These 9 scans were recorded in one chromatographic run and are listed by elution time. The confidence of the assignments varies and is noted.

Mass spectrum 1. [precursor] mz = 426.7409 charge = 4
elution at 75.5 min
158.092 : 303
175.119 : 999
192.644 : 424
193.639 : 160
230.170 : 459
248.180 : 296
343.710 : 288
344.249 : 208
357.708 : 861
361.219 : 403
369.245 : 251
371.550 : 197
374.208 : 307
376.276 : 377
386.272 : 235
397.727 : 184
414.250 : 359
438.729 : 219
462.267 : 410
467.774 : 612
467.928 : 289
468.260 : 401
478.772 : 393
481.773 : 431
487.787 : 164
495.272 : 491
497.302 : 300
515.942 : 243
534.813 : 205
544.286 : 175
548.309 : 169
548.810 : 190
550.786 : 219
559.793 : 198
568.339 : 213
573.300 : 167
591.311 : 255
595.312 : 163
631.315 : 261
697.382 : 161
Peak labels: 158.09: y1-NH3; 175.12: y1; 193.64: b1(2+); 230.17: intact tag; 357.71: b4(2+); 361.22: y3; 371.55: b7(3+); 374.21: y6(2+); 386.27: b1; 414.25: b5(2+); 438.73: y7(2+); 462.27: y4; 478.77: b6(2+); 495.27: y8(2+); 497.30: b2-NH3; 548.31: b7-NH3(2+); 548.81: b7-NH3(2+)+i; 550.79: y9-H2O(2+); 559.79: y9(2+); 568.34: b3-NH3; 573.30: y5-H2O; 591.31: y5; 595.31: y10(2+); 697.38: b4-NH3
Candidates, best first:
#1 [TMT6plex]-RQAEIERETSVR picked at isotope +1: 0.99
Elemental formula: C67[13C]4H124N23[15N]O24
Matched intensity: 62%
Protein match: LIM domain only protein 7 (LMO7, Q8WWI1)
Position in protein: 1379-1390
Neutral mass: 1702.934 Da (M+1 peak)

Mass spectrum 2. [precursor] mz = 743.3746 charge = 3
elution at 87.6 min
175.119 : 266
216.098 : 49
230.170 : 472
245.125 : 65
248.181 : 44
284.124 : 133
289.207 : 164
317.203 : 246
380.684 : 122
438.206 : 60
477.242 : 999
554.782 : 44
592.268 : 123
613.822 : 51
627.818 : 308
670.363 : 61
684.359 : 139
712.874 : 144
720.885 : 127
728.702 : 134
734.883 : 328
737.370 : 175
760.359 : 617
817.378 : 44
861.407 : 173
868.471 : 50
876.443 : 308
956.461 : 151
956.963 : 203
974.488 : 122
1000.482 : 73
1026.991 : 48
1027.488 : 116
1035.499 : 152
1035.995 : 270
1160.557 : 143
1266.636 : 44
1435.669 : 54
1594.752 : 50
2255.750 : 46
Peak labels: 175.12: y1; 216.10: internal SQ; 230.17: intact tag; 245.13: y2-NH3; 284.12: internal PAN[Deamidated]; 289.21: a1; 317.20: b1; 380.68: y7(2+); 477.24: y4; 554.78: b9-NH3(2+); 592.27: y5; 627.82: b10(2+); 684.36: b11(2+); 734.88: b12(2+); 737.37: parent-H2O(3+); 760.36: y7; 861.41: y8; 876.44: b15(2+); 956.46: y18(2+); 956.96: y18(2+)+i; 974.49: y9; 1160.56: y11
Candidates, best first:
#1 [TMT6plex]-SPPREGSQGELTPAN[Deamidated]SQSR: 0.90
Elemental formula: C88[13C]4H151N28[15N]O35
Error: -0.5 ppm
Matched intensity: 77%
Protein match: COP9 signalosome complex subunit 1 (GPS1, Q13098)
Position in protein: 468-486
Neutral mass: 2227.102 Da

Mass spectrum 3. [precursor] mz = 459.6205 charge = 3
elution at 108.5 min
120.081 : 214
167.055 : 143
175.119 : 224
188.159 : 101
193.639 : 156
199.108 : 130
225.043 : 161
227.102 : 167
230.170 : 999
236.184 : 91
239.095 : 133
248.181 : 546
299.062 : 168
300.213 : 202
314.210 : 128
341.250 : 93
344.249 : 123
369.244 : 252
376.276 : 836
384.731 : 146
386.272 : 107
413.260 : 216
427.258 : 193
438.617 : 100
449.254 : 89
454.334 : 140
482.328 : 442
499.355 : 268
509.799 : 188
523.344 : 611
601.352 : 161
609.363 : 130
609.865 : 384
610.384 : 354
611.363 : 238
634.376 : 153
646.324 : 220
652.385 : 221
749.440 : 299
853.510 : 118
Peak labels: 120.08: imm F; 193.64: b1(2+); 199.11: internal PE-CO; 227.10: internal PE; 230.17: intact tag; 314.21: b3(2+); 376.28: y1; 386.27: b1; 427.26: b5(2+); 482.33: b2-NH3; 499.36: b2; 523.34: y2; 610.38: b3-NH3; 634.38: y3-H2O; 652.39: y3; 749.44: y4; 853.51: b5
Candidates, best first:
#1 [TMT6plex]-RLQPEFK[TMT6plex] picked at isotope +1: 0.99
Elemental formula: C58[13C]8H108N14[15N]2O15
Matched intensity: 56%
Protein match: Antiviral innate immune response receptor RIG-I (RIGI, O95786)
Position in protein: 109-115
Neutral mass: 1375.840 Da (M+1 peak)

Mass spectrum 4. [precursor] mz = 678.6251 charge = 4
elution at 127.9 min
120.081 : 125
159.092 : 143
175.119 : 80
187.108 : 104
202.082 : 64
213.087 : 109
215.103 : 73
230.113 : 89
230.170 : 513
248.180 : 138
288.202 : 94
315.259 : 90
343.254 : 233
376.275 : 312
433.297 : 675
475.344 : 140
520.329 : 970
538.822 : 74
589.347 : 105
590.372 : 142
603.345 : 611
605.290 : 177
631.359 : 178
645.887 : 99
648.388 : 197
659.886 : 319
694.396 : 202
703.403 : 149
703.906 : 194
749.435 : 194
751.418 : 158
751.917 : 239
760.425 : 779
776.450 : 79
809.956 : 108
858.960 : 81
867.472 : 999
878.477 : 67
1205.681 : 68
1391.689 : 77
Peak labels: 187.11: internal VD-CO; 202.08: internal SN; 215.10: internal VD; 230.11: internal TQ; 230.17: intact tag; 315.26: a1; 343.25: b1; 376.28: y1; 433.30: y2; 520.33: y3; 538.82: b7(2+); 603.35: b8(2+); 631.36: y4-NH3; 648.39: y4; 659.89: b9(2+); 694.40: b10-H2O(2+); 703.40: b10(2+); 703.91: b10(2+)+i; 749.44: y5; 751.42: b11-H2O(2+); 751.92: b11-NH3(2+); 760.43: b11(2+); 809.96: b12(2+); 858.96: b13-NH3(2+); 867.47: b13(2+); 878.48: y6; 1205.68: b8
Candidates, best first:
#1 [TMT6plex]-IPRHELTEISNVDVETQSGK[TMT6plex] picked at isotope +1: 0.99
Elemental formula: C111[13C]8H198N30[15N]2O39
Matched intensity: 84%
Protein match: Neuroblast differentiation-associated protein AHNAK (AHNAK, Q09666)
Position in protein: 184-203
Neutral mass: 2710.471 Da (M+1 peak)

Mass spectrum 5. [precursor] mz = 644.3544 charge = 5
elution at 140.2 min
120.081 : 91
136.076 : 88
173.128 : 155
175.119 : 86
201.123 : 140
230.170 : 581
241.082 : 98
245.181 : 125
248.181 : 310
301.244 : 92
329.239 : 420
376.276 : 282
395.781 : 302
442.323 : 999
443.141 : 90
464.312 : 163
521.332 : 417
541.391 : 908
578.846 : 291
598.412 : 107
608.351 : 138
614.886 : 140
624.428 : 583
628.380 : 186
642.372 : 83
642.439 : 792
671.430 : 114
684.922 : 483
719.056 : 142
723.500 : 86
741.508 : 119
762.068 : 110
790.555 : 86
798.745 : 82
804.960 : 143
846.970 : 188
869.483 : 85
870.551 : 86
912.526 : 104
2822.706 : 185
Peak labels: 173.13: internal VT-CO; 201.12: internal VT; 230.17: intact tag; 245.18: y2(3+); 301.24: a1; 329.24: b1; 376.28: y1; 395.78: y3(2+); 442.32: b2; 464.31: y4(2+); 521.33: y5(2+); 541.39: b3; 578.85: y6(2+); 624.43: b4-H2O; 628.38: y7(2+); 642.44: b4; 684.92: y8(2+); 723.50: b5-H2O; 741.51: b5; 790.56: y3; 804.96: y10-H2O(2+); 870.55: b6
Candidates, best first:
#1 [TMT6plex]-VLVTVEEDDTIM[Oxidation]EELVDNHGK[TMT6plex]K[TMT6plex] picked at isotope +1: 0.99
Elemental formula: C131[13C]12H237N30[15N]3O47S
Matched intensity: 77%
Protein match: N-acetylneuraminate-9-phosphate synthase (NANS, Q9NR45)
Position in protein: 335-356
Neutral mass: 3216.736 Da (M+1 peak)

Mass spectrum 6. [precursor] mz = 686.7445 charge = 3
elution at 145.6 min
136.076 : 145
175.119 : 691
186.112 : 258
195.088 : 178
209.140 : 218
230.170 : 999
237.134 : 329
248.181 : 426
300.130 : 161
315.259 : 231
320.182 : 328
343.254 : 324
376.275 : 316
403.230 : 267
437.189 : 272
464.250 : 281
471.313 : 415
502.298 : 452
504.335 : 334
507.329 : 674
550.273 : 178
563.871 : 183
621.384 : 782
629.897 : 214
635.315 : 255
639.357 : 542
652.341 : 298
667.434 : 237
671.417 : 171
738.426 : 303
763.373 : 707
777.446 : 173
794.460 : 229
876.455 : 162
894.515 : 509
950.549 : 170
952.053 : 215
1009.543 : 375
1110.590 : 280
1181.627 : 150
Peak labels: 136.08: imm Y; 230.17: intact tag; 315.26: a1; 343.25: b1; 376.28: y1; 471.31: b2; 504.34: y2; 667.43: b4; 777.45: b11(2+)
Candidates, best first:
#1 [TMT6plex]-IQPVPYRLELDQK[TMT6plex] picked at isotope +1: 0.70
Neutral mass: 2057.212 Da (M+1 peak)

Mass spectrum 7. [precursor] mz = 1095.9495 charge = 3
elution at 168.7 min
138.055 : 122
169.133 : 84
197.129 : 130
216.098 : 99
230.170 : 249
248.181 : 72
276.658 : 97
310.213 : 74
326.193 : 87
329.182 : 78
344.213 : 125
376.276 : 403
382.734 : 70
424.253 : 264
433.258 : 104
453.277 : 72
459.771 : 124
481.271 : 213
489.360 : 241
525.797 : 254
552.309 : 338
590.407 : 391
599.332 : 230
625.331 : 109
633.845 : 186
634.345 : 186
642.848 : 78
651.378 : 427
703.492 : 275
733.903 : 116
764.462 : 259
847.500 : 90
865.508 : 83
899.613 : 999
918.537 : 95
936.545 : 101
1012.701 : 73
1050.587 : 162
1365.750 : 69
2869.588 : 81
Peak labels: 169.13: internal PV-CO; 197.13: internal PV; 216.10: internal TN; 230.17: intact tag; 276.66: b3(2+); 310.21: internal IPV; 326.19: b4(2+); 329.18: internal TNL; 344.21: b1; 376.28: y1; 382.73: b5(2+); 424.25: b6-H2O(2+); 433.26: b6(2+); 453.28: a2; 459.77: b7-H2O(2+); 481.27: b2; 489.36: y2; 525.80: b8(2+); 552.31: b3; 590.41: y3; 599.33: b9(2+); 633.85: b10-H2O(2+); 634.35: b4-NH3; 642.85: b10(2+); 651.38: b4; 703.49: y4; 733.90: b12-H2O(2+); 764.46: b5; 847.50: b6-H2O; 865.51: b6; 899.61: y6; 918.54: b7-H2O; 936.55: b7; 1012.70: y7; 1050.59: b8; 1365.75: b11-H2O
Candidates, best first:
#1 [TMT6plex]-NHAVLTANFSVTNLSQTDEIPVLTLK[TMT6plex] picked at isotope +2: 0.95
Elemental formula: C141[13C]8H245N35[15N]2O45
Matched intensity: 95%
Protein match: Nibrin (NBN, O60934)
Position in protein: 44-69
Neutral mass: 3284.827 Da (M+2 peak)

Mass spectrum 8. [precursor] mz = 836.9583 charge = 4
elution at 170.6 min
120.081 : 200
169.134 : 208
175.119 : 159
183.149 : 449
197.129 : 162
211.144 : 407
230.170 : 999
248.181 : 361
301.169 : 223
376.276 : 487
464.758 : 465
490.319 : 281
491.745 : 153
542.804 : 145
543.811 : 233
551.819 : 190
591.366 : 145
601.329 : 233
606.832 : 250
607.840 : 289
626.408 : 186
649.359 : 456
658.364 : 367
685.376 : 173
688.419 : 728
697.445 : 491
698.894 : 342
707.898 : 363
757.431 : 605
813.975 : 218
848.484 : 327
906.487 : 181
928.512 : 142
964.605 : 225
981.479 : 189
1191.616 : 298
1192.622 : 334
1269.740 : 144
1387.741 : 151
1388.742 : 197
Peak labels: 120.08: imm F; 175.12: y1; 230.17: intact tag; 301.17: b3(2+); 464.76: b6(2+); 542.80: b8(2+); 601.33: b3; 606.83: b9(2+); 928.51: b6; 981.48: y9-CH4SO; 1191.62: y11-CH4SO; 1192.62: y11-CH4SO+i; 1387.74: y13-CH4SO; 1388.74: y13-CH4SO+i
Candidates, best first:
#1 [TMT6plex]-YAHLVDVGQVGVNVPIPVPLPM[Oxidation]FSFTGSR picked at isotope +3: 0.45
Neutral mass: 3343.804 Da (M+3 peak)

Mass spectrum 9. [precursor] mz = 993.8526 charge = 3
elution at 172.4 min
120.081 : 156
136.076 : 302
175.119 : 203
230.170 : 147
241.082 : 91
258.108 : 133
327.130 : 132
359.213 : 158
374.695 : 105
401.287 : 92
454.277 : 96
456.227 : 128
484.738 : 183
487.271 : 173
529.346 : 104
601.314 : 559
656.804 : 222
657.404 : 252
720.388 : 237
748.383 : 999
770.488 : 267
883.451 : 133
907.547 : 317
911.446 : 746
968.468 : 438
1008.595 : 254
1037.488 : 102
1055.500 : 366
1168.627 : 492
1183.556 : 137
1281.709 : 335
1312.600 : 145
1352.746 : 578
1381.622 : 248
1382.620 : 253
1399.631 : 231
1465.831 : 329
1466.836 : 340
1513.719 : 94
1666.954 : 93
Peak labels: 120.08: imm F; 136.08: imm Y; 175.12: y1; 230.17: intact tag; 258.11: internal QE; 359.21: b1; 401.29: y3; 454.28: y7(2+); 487.27: b2; 529.35: y4; 601.31: b3; 657.40: y5; 720.39: a4; 748.38: b4; 770.49: y6; 883.45: a5; 907.55: y7; 911.45: b5; 968.47: b6; 1008.60: y8; 1037.49: b7-H2O; 1055.50: b7; 1168.63: y9; 1183.56: b8; 1281.71: y10; 1312.60: b9; 1352.75: y11; 1381.62: b10-H2O; 1382.62: b10-H2O+i; 1399.63: b10; 1465.83: y12; 1466.84: y12+i
Candidates, best first:
#1 [TMT6plex]-EQNFYGSQESIIALC[Carbamidomethyl]THLQQLIR picked at isotope +2: 0.99
Elemental formula: C128[13C]4H210N35[15N]O40S
Matched intensity: 90%
Protein match: Damage-control phosphatase ARMT1 (ARMT1, Q9H993)
Position in protein: 145-167
Neutral mass: 2978.536 Da (M+2 peak)

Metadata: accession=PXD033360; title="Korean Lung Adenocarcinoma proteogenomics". Sample from Homo sapiens. Protease: trypsin. Precursors were fragmented using HCD; instrument: Q Exactive.